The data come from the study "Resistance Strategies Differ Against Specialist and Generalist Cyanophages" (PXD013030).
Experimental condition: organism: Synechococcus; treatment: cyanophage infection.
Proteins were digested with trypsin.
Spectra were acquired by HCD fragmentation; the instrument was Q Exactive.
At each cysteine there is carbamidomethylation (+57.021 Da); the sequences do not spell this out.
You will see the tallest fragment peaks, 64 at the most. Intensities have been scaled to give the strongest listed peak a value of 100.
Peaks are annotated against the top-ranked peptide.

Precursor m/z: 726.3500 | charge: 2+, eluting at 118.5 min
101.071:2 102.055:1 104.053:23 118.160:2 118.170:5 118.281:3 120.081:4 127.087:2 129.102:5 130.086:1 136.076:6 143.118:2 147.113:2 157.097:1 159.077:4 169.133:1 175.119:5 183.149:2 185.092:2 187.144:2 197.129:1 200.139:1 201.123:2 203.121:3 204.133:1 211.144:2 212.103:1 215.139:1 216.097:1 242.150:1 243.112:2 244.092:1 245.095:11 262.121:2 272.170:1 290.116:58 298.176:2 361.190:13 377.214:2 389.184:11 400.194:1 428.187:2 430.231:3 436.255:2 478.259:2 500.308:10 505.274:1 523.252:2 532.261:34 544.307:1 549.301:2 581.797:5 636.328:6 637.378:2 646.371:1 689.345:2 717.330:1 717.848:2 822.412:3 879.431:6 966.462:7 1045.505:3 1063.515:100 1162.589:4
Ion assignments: 104.05 immonium M | 157.10 internal PS-28 | 159.08 b2 | 169.13 internal VP-28 | 175.12 y1 | 185.09 internal PS | 197.13 internal VP | 262.12 a3 | 290.12 b3 | 361.19 a4 | 377.21 y3 | 389.18 b4 | 478.26 y4 | 523.25 y10-18^2 | 532.26 y10^2 | 549.30 y5 | 581.80 y11^2 | 636.33 y6 | 822.41 y7 | 879.43 y8 | 966.46 y9 | 1045.51 y10-18 | 1063.52 y10 | 1162.59 y11
Top candidate: TGMVPSGWSATTTR
Chance of being right: 99%
Not ruled out: nothing close
Mods: none; Monoisotopic mass: 1450.6875 Da; Share of listed intensity explained: 75%; Bonds covered: 11 of 13; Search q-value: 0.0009; Measured neutral mass: 1450.685 Da; Order not fixed by the main ion series: T1-G2